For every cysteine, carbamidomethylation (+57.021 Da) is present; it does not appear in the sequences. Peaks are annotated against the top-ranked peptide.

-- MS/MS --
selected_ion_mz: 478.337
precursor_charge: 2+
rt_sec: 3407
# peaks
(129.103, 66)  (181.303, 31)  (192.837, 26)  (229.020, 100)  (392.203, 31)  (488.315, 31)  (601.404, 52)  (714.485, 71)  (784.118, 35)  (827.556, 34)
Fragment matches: 488.32 y4 | 601.40 y5 | 714.49 y6 | 827.56 y7
Assignment: KLLIIISR (high)
Elemental formula: C45H86N12O10 | Calculated mass: 954.6590 Da | Bonds covered: 4 of 7 | Precursor neutral mass: 954.659 Da

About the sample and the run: The origin of the sample is Homo sapiens. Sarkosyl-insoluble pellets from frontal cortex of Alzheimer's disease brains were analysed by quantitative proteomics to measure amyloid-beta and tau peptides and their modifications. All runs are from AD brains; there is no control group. The sample: material: frontal cortex; clinical group: Alzheimer's disease. The proteins underwent trypsin digestion. Note that the data were acquired on Orbitrap Eclipse with HCD fragmentation.